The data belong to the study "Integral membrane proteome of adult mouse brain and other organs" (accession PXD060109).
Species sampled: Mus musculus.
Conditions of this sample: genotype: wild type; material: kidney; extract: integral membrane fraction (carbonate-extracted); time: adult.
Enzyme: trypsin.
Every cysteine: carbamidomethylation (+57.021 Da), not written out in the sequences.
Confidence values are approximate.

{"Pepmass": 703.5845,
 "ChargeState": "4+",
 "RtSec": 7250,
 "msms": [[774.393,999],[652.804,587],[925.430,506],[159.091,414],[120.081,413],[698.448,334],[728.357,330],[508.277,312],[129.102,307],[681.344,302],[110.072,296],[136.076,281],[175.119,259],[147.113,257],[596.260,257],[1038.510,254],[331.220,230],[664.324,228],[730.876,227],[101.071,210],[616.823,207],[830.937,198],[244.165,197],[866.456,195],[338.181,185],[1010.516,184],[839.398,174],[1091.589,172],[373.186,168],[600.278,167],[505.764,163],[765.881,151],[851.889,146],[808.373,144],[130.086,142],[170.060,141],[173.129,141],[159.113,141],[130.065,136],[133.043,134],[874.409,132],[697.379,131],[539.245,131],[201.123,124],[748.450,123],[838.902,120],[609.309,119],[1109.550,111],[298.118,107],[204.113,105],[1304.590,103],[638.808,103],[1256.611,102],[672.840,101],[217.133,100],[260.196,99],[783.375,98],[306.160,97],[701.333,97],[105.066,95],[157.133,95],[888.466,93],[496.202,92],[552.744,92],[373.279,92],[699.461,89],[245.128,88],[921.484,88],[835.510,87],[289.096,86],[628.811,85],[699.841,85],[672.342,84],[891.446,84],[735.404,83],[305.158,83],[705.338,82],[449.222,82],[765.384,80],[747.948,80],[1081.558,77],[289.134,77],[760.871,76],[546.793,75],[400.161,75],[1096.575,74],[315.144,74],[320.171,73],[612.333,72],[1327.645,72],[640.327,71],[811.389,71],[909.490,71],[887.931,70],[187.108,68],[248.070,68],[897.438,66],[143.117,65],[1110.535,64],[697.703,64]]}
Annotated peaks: 147.113 y1 +K, 260.196 y2 +L, 373.279 y3 +L, 698.448 y6 +PLD, 835.510 y7 +H, 1096.575 y9 +CT, 1256.611 y10 +C, 628.811 y10^2, 1327.645 y11 +A, 699.841 y12^2 +A, 728.357 y13^2 +G, 808.373 y14^2 +C, 539.245 y14^3, 851.889 y15^2 +S, 664.324 b5, 811.389 b6 +F, 925.430 b8 +GG, 1038.510 b9 +L, 1109.550 b10 +A, 129.102 y1-H2O, 130.086 y1-NH3, 897.438 a8, 1010.516 a9, 1081.558 a10, 289.096 int CGA, 110.072 immonium H, 120.081 immonium F, 133.043 immonium C(cam), 136.076 immonium Y, 159.091 immonium W
Suggested sequence: ASRWYFGGLASCGAACCTHPLDLLK, probability 0.99
Mods: only the fixed ones | Calculated mass: 2810.3091 Da | Share of listed intensity explained: 36% | Taxon: Mus musculus